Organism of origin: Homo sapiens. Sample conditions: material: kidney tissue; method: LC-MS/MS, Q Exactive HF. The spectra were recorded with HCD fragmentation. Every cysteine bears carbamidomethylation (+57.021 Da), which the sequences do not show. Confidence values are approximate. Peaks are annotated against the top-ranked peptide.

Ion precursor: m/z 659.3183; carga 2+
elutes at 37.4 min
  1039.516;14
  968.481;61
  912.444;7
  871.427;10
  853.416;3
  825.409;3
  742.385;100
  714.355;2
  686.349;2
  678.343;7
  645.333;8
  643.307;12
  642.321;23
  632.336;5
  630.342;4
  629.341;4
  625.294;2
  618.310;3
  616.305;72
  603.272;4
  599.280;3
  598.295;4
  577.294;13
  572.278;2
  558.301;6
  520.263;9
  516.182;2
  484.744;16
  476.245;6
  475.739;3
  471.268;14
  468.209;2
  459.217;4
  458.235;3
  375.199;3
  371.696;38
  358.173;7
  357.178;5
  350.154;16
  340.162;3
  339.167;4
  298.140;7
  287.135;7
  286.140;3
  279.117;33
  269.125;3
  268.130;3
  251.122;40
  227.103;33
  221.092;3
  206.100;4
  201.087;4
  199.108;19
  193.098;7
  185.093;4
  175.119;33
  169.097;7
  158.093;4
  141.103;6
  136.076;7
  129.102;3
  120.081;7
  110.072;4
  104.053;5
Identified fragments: 175.119 = y1 +R; 471.268 = y5; 558.301 = y6 +S; 645.333 = y7 +S; 742.385 = y8 +P; 371.696 = y8 2+; 871.427 = y9 +E; 968.481 = y10 +P; 484.744 = y10 2+; 1039.516 = y11 +A; 520.263 = y11 2+; 279.117 = b2 +MF; 350.154 = b3 +A; 158.093 = y1-NH3; 853.416 = y9-H2O; 475.739 = y10-H2O 2+; 251.122 = a2; 141.103 = int. AP-CO; 169.097 = int. AP; 185.093 = int. PS; 199.108 = int. PE-CO; 227.103 = int. PE; 298.140 = int. APE; 104.053 = immonium M; 120.081 = immonium F
Putative peptide: MFAPEPSSPGAAR (near certain)
Formula: C57H88N16O18S | Intensity explained: 65% | Cleavages seen: 8 of 12 | Organism: Homo sapiens | Residues whose order the peaks leave open: M1-F2, P9-A12